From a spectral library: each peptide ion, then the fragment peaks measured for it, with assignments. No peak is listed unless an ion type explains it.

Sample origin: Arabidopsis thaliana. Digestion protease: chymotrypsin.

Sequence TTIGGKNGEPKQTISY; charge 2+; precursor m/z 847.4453
1693.876 : 1000 prec
1425.771 : 83 b14
1512.802 : 45 b15
858.435 : 41 b9
1407.760 : 31 b14-H2O
1491.786 : 31 y14
1312.697 : 28 b13
1592.828 : 18 y15
836.454 : 15 y7
1397.774 : 15 a14
672.368 : 14 b7
656.852 : 14 b13++
611.302 : 13 y5
729.390 : 12 b8
ID confidence: 99%

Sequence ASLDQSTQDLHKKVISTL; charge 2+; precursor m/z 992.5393
1984.075 : 1000 prec
1664.901 : 103 b15
1551.814 : 46 b14
1751.931 : 34 b16
1852.982 : 30 b17
726.879 : 27 b13++
1597.896 : 26 y14
925.578 : 15 y8
1834.971 : 15 b17-H2O
788.521 : 14 y7
660.427 : 13 y6
ID confidence: 99%

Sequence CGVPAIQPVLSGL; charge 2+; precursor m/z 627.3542
585.361 : 1000 y6
410.241 : 582 internal PAIQ
669.339 : 463 b7
606.362 : 442 internal PAIQPV
541.280 : 330 b6
994.593 : 328 y10
713.422 : 291 y7
695.404 : 170 y7-H2O
428.196 : 169 b5
389.240 : 166 y4
513.286 : 151 a6
865.460 : 143 b9
276.156 : 140 y3
641.342 : 133 a7
978.546 : 111 b10
310.212 : 107 internal PVL
507.294 : 102 internal PAIQP
282.184 : 90 internal PAI
438.272 : 88 internal IQPV
397.247 : 86 internal PVLS
371.230 : 59 y4-H2O
454.268 : 56 internal PVLSG
260.107 : 51 b3
357.158 : 51 b4
652.311 : 49 b7-NH3
325.187 : 45 internal QPV
1065.582 : 44 b11
567.350 : 42 y6-H2O
766.395 : 42 b8
400.201 : 34 a5
ID confidence: 99%

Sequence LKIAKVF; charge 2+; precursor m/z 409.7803
412.294 : 1000 internal IAKV
577.370 : 717 y5
705.467 : 615 y6
393.251 : 407 y3
441.319 : 379 internal KIAK
299.208 : 229 internal AKV
464.292 : 189 y4
242.188 : 177 b2
344.722 : 148 y6-NH3++
265.151 : 113 y2
337.261 : 107 b3-H2O
355.269 : 61 b3
224.176 : 57 b2-H2O
635.460 : 47 b6-H2O
225.157 : 42 b2-NH3
ID confidence: 99%